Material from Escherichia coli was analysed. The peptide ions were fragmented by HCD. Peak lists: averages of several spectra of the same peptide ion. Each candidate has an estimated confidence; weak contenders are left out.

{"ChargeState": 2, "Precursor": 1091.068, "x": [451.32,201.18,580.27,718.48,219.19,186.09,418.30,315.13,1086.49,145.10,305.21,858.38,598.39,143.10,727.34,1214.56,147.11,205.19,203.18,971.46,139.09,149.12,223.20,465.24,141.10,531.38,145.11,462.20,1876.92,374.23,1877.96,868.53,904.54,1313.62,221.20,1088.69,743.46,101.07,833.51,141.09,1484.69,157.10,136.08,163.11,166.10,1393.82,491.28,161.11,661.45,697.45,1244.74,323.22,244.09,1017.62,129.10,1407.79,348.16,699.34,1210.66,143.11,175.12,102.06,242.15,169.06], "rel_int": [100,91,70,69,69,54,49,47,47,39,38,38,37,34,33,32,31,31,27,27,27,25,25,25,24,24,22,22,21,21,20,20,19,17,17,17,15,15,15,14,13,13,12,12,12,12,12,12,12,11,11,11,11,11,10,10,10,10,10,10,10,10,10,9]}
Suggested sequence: [iTRAQ8plex]-C[Carbamidomethyl]DFMLDQVGNVFK[iTRAQ8plex]
Confidence in the match: very high, 99%
Alternative assignments: none found
PTMs: an iTRAQ 8-plex tag on the N-terminus, carbamidomethylation on C1 and an iTRAQ 8-plex tag on K13
Bond coverage: 11 of 12
Fragment assignments: 451.32 is y1; 580.27 is b2; 1086.49 is b6; 305.21 is whole tag; 858.38 is b4; 598.39 is y2; 727.34 is b3; 1214.56 is b7; 971.46 is b5; 465.24 is b1; 868.53 is y5; 1313.62 is b8; 101.07 is immonium Q; 1484.69 is b10; 697.45 is y3; 699.34 is a3; 1210.66 is y8